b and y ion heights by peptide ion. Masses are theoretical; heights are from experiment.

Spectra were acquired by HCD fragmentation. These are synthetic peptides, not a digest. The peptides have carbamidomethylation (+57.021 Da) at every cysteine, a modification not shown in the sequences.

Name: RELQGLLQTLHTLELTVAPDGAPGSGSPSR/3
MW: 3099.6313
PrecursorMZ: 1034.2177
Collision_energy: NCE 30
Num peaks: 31
175.12 12 y1
446.24 3 y4
469.77 4 b8++
503.26 4 y5
520.30 4 b9++
527.29 4 b4
542.75 6 y12++
584.32 4 b5
645.37 24 b11++
647.31 4 y7
695.89 41 b12++
697.40 16 b6
744.36 27 y8
752.44 17 b13++
810.48 11 b7
816.96 65 b14++
872.42 60 y10
924.02 13 b16++
938.54 8 b8
987.45 6 y11
1009.08 11 b18++
1039.59 10 b9
1084.50 100 y12
1152.67 28 b10
1155.54 56 y13
1254.61 21 y14
1289.73 6 b11
1355.66 20 y15
1468.74 8 y16
1597.78 6 y17
1811.91 4 y19

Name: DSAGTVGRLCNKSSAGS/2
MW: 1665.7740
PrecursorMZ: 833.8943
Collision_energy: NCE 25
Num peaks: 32
163.07 2 y2
203.07 5 b2
234.11 4 y3
274.10 3 b3
321.14 4 y4
331.12 7 b4
408.17 10 y5
432.17 10 b5
531.24 5 b6
536.27 10 y6
568.78 4 y11++
618.31 5 y12++
630.31 7 b12++
650.31 8 y7
668.84 5 y13++
673.83 40 b13++
697.35 17 y14++
717.34 33 b14++
732.86 14 y15++
744.36 19 b8
752.86 45 b15++
776.38 100 y16++
781.37 28 b16++
810.34 7 y8
857.45 14 b9
923.43 3 y9
1017.48 11 b10
1131.52 15 b11
1136.55 14 y11
1235.62 4 y12
1259.62 11 b12
1346.65 2 b13

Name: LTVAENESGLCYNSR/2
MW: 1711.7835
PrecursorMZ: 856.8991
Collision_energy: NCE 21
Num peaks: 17
215.14 17 b2
262.15 19 y2
376.19 43 y3
385.24 20 b4
539.26 40 y4
699.29 100 y5
700.30 33 y12++
749.83 65 y13++
757.37 38 b7
800.36 25 y14++
812.37 29 y6
869.39 82 y7
956.43 100 y8
1085.47 39 y9
1199.51 63 y10
1328.55 54 y11
1399.59 73 y12

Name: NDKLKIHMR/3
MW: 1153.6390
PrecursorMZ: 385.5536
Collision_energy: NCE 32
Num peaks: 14
175.12 48 y1
222.11 37 y3++
230.08 7 b2
278.65 10 y4++
306.16 50 y2
342.70 22 y5++
399.24 24 y6++
443.22 100 y3
463.29 40 y7++
471.26 7 b4
520.81 31 y8++
556.30 81 y4
684.40 69 y5
797.48 37 y6

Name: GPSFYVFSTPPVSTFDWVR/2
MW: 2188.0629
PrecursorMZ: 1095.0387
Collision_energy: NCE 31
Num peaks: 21
155.08 2 b2
175.12 5 y1
242.11 6 b3
274.19 1 y2
389.18 4 b4
460.27 22 y3
552.25 6 b5
575.29 1 y4
602.31 5 y10++
651.31 7 b6
798.38 3 b7
823.41 4 y6
910.44 6 y7
986.46 1 b9
1106.56 8 y9
1203.62 100 y10
1304.66 17 y11
1391.70 28 y12
1538.76 26 y13
1637.83 10 y14
1800.90 3 y15

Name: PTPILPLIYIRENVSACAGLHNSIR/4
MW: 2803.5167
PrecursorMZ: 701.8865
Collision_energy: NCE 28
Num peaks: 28
175.12 11 y1
199.11 28 b2
313.67 5 y5++
370.21 5 y6++
409.24 5 b4
489.28 4 y4
514.26 3 y9++
522.33 4 b5
626.34 10 y5
654.00 3 y17+++
729.39 6 y19+++
761.74 100 y20+++
796.44 9 y7
799.43 35 y21+++
837.13 4 y22+++
842.42 3 y15++
867.48 6 y8
869.48 34 y23+++
877.48 35 b24+++
898.96 5 y16++
903.16 15 y24+++
980.49 10 y17++
1037.04 6 y18++
1093.58 4 y19++
1098.55 4 y10
1142.10 44 y20++
1185.58 3 y11
1198.65 10 y21++

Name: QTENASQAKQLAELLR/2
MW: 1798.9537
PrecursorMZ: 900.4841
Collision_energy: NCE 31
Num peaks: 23
175.12 60 y1
230.11 11 b2
288.20 21 y2
359.16 6 b3
401.29 39 y3
473.20 7 b4
530.33 27 y4
544.24 7 b5
601.37 50 y5
628.87 19 y11++
664.39 26 y12++
714.45 61 y6
721.41 45 y13++
785.93 45 y14++
830.36 10 b8
836.45 31 y15++
842.51 87 y7
970.60 96 y8
1041.64 99 y9
1169.70 57 y10
1256.73 100 y11
1327.77 38 y12
1441.81 21 y13

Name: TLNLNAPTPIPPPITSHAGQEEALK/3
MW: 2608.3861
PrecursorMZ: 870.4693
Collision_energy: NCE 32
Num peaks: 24
147.11 3 y1
215.14 8 b2
260.20 2 y2
329.18 12 b3
331.23 1 y3
442.27 3 b4
556.31 2 b5
585.79 1 y11++
627.35 9 b6
690.86 9 y13++
739.39 29 y14++
774.40 3 y7
787.91 100 y15++
845.44 3 y8
892.98 2 y17++
943.50 1 y18++
982.50 1 y9
992.03 4 y19++
1027.55 3 y20++
1069.53 3 y10
1170.57 3 y11
1380.71 8 y13
1477.76 10 y14
1574.82 36 y15

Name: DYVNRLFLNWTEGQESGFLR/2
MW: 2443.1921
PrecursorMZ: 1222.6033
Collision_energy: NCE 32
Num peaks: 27
175.12 12 y1
279.10 3 b2
288.20 1 y2
378.17 1 b3
492.29 2 y4
579.32 17 y5
648.31 5 b5
708.37 1 y6
761.39 3 b6
836.43 1 y7
893.45 20 y8
908.46 4 b7
977.00 2 y16++
1021.55 4 b8
1022.49 3 y9
1083.56 1 y18++
1123.54 5 y10
1135.59 4 b9
1165.09 100 y19++
1309.62 4 y11
1321.67 3 b10
1422.72 2 b11
1423.66 6 y12
1536.74 2 y13
1551.76 7 b12
1683.81 2 y14
1865.88 1 b15

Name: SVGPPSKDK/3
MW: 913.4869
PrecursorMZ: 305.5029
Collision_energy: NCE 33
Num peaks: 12
147.11 29 y1
187.11 12 b2
244.13 12 b3
262.14 29 y2
287.66 4 y5++
327.18 4 b7++
336.19 8 y6++
390.23 24 y3
477.27 29 y4
525.27 2 b6
574.32 100 y5
671.37 2 y6

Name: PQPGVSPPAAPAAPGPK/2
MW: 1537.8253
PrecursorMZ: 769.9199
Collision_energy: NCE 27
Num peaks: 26
147.11 1 y1
226.12 50 b2
244.17 2 y2
323.17 7 b3
380.19 3 b4
398.24 12 y4
438.75 1 y10++
469.28 1 y5
479.26 13 b5
487.28 23 y11++
530.79 3 y12++
566.29 13 b6
637.37 10 y7
657.36 100 y15++
663.35 2 b7
708.40 2 y8
721.39 2 y16++
779.44 1 y9
876.49 8 y10
902.47 1 b10
973.55 37 y11
1060.58 19 y12
1141.60 2 b13
1159.65 2 y13
1216.67 2 y14
1313.72 24 y15